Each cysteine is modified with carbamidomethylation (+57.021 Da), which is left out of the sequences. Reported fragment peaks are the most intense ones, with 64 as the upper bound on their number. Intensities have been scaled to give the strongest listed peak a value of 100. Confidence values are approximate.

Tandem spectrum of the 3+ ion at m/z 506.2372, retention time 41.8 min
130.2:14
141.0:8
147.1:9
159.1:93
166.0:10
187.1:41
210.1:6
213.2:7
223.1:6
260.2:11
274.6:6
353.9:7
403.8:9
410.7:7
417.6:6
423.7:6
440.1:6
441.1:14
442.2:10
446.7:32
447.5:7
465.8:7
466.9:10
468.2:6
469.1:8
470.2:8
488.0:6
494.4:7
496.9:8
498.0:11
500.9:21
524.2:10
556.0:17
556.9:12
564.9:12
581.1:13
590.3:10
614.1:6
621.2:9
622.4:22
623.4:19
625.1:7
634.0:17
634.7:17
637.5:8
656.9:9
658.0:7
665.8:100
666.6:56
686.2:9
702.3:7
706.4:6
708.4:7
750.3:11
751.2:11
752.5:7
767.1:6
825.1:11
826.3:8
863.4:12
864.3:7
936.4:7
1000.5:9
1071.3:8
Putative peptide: DASDQHIEDVM(ox)LK
Confidence: secure
Mods: oxidation on M11
Chemical formula: C62H101N17O25S
From protein: Collagen type IX alpha 2 chain (COL9A2, A0A4X1VU67)
Residues: 647-659
Measured neutral mass: 1515.690 Da
Stretches of unproven order: D1-A2, D9-M11
Annotated peaks:
665.8 y11 2+
159.1 a2
187.1 b2
622.4 y10 2+
500.9 y8 2+
556.0 b10 2+ or y9-H2O 2+
863.4 y7
564.9 y9 2+
750.3 y6
260.2 y2
621.2 y5
686.2 b12 2+
1000.5 y8
147.1 y1
656.9 y11-H2O 2+
864.3 y7 iso1
767.1 b7

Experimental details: Source organism: Sus scrofa domesticus. Sample conditions: material: articular cartilage explant; medium: SILAC DMEM with 10% dialyzed FBS, heavy arginine and lysine. The proteins had been digested by trypsin. MS instrument: Orbitrap Fusion Lumos | fragmentation: HCD. Low-resolution MS/MS; allow 0.5 m/z on fragment masses.